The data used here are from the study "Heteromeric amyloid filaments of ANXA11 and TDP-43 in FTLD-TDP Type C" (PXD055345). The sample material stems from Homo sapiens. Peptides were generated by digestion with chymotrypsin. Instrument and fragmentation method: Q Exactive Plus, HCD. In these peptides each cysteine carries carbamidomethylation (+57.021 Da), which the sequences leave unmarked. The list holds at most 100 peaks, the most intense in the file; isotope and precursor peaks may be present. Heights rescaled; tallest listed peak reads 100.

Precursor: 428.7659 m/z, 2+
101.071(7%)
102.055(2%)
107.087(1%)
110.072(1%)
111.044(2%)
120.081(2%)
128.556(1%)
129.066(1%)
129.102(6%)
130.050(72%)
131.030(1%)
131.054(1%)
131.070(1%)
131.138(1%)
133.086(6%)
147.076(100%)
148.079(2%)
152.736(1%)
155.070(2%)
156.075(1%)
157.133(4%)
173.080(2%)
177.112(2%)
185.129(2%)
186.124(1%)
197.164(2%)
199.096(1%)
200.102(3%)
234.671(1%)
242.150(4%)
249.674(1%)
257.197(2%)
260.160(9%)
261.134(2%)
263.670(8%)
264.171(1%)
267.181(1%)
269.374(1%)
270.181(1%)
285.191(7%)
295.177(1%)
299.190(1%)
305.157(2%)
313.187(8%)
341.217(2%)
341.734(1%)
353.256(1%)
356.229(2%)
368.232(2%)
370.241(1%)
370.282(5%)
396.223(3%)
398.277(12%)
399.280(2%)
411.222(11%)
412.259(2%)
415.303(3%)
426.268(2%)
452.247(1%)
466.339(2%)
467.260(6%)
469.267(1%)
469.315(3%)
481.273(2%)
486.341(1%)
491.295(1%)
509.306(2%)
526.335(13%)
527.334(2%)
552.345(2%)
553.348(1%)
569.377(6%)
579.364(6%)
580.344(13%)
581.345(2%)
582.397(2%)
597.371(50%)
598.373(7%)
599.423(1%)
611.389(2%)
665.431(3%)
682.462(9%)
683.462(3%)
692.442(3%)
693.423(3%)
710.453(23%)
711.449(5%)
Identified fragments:
ion	m/z
immonium Q	101.071
y1-H2O	129.066
y1-NH3	130.050
y1-NH3 M+1	131.054
y1	147.076
y1 M+1	148.079
internal AI-CO	157.133
internal AI	185.129
b2	186.124
internal QA	200.102
y2-H2O	242.150
a3	257.197
y2	260.160
b5²⁺	263.670
b5²⁺ M+1	264.171
b3-H2O	267.181
internal GVI	270.181
b3	285.191
b6²⁺	299.190
y3-H2O	313.187
internal VIQ	341.217
a4	370.282
b4	398.277
b4 M+1	399.280
internal IQAI	426.268
b5-NH3	509.306
b5	526.335
b5 M+1	527.334
a6	569.377
b6-H2O	579.364
b6-NH3	580.344
b6-NH3 M+1	581.345
b6	597.371
b6 M+1	598.373
a7	682.462
a7 M+1	683.462
b7-H2O	692.442
b7-NH3	693.423
b7	710.453
Putative IDs:
  KGVIQAIQ: 80%
  KGLVQALQ: 20%
The evidence is split between these peptides.